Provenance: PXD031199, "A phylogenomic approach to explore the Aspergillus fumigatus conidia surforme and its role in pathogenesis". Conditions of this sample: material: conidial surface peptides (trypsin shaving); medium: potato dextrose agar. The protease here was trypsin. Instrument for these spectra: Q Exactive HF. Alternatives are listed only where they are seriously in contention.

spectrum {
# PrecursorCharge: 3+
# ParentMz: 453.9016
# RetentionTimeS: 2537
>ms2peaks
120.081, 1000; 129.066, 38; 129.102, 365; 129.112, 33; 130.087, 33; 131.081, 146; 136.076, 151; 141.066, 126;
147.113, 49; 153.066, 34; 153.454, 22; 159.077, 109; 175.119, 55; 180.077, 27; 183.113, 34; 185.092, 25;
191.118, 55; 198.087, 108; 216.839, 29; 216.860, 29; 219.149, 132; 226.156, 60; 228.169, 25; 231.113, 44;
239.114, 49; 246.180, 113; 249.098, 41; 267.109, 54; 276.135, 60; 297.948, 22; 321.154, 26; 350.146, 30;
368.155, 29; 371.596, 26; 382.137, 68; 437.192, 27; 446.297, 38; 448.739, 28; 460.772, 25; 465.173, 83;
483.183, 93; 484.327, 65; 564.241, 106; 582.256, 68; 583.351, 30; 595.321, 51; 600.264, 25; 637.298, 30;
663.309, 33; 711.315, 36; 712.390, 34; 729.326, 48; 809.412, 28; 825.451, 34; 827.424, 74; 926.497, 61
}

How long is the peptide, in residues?
It has 13 residues.

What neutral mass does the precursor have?
1358.683 Da [(m/z − 1.00728) × 3].

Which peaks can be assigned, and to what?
{"y2": 246.180, "y4": 446.297, "y5": 583.351, "y6": 712.390, "y7": 827.424, "y8": 926.497, "b2": 159.077, "y2-18": 228.169, "y7-18": 809.412, "b2-18": 141.066, "b3-18": 198.087, "a2": 131.081, "GA internal": 129.066, "HT internal": 239.114, "EH-18 internal": 249.098, "EH internal": 267.109, "GAF internal": 276.135, "EHT-18 internal": 350.146, "EHT internal": 368.155, "DEH internal": 382.137, "DEHT internal": 483.183, "imm(F)": 120.081}

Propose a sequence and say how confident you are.
GTGAFVDEHTVKV
Assignment confidence: firm
Could also be: nothing close